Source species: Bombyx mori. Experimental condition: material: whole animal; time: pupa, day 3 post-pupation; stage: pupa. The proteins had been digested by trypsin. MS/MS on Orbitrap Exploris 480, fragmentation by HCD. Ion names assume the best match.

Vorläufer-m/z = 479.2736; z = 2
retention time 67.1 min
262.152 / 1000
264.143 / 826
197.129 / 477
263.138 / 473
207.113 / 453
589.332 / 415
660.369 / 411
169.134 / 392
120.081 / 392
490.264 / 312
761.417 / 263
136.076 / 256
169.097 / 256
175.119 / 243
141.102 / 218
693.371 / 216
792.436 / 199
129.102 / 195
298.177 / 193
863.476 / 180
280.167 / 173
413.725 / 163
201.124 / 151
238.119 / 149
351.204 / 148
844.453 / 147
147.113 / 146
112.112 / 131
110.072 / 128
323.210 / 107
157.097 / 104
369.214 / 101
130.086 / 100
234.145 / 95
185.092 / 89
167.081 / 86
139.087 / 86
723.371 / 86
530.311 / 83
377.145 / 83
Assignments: 112.11 a1, 169.13 a2, 175.12 y1, 197.13 b2, 262.15 y2, 280.17 b3-H2O, 298.18 b3, 351.20 b4-H2O, 369.21 b4, 490.26 y4, 589.33 y5, 660.37 y6, 761.42 y7
Proposed peptide: (+26)-LGTAVLDSR
Estimated probability: 65%
Next best: none of these (confidence 35%)